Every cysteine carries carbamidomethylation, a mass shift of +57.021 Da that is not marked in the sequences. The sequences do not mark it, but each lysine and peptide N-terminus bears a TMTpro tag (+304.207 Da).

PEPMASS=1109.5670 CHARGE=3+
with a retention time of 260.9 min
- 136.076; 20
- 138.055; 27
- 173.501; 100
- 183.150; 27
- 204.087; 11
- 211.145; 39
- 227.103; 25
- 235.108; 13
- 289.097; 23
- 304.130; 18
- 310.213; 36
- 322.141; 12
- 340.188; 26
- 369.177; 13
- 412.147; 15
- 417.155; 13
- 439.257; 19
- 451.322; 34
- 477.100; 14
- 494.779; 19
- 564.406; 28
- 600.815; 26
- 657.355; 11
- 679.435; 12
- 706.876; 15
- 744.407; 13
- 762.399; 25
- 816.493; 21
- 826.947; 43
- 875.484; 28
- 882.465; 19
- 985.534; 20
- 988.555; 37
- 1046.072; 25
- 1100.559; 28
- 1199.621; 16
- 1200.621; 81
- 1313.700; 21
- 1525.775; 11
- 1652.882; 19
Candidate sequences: {"EQEAILYNFSSTNPTQVN[Deamidated]GVTIDEPVR": "90%"}
Modifications: deamidation on N18
Chemical formula: C139[13C]7H229N35[15N]2O51
Precursor error: +4.6 ppm
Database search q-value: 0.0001
Source protein: Proliferation marker protein Ki-67 (Mki67, E9PVX6)
Taxon: Mus musculus
Observed mass: 3325.679 Da
Stretches of unproven order: E1-A4, Y7-N13, P14-Q16, G19-R27
Annotated peaks:
985.534  y9+
1100.559  y10+
1199.621  y11+
1525.775  y14+
762.399  b4+
875.484  b5+
988.555  b6+
136.076  immonium Y

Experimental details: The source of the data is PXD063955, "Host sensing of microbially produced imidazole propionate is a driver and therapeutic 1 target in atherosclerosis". Organism of origin: Mus musculus. For digestion, trypsin was used. Fragmentation was carried out by HCD, with Orbitrap Fusion as the instrument.